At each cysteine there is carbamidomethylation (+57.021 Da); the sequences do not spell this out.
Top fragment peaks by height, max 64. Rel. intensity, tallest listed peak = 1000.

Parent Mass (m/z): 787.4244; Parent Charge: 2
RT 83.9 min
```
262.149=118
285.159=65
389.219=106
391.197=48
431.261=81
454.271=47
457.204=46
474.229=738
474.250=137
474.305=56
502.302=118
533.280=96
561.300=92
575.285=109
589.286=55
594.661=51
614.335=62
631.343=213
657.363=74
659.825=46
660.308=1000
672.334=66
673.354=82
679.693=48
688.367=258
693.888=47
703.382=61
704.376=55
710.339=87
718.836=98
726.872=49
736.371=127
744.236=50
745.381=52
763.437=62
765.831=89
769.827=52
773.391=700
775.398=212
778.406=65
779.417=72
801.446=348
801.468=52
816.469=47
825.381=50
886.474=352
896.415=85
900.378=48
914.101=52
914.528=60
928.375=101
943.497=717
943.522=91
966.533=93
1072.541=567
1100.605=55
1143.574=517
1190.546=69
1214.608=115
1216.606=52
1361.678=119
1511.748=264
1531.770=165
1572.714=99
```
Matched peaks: 262.149 y2, 474.229 y4, 660.308 y5, 773.391 y6, 886.474 y7, 943.497 y8, 1072.541 y9, 1143.574 y10, 1214.608 y11, 1361.678 y12, 431.261 b4, 502.302 b5, 631.343 b6, 688.367 b7, 801.446 b8, 914.528 b9, 1100.605 b10, 457.204 y4-NH3, 672.334 y12-H2O^2, 474.305 a5, 778.406 parent-H2O^2, 389.219 internal VFAA
Likeliest peptide: LVFAAEGIIWPDSR
Confidence in the match: high, 99%
Lower-ranked matches: none found
PTMs: none
Theoretical neutral mass: 1572.8300 Da
Bonds covered: 10 of 13
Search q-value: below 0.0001

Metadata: Protein cleavage by trypsin. MS instrument: timsTOF Pro.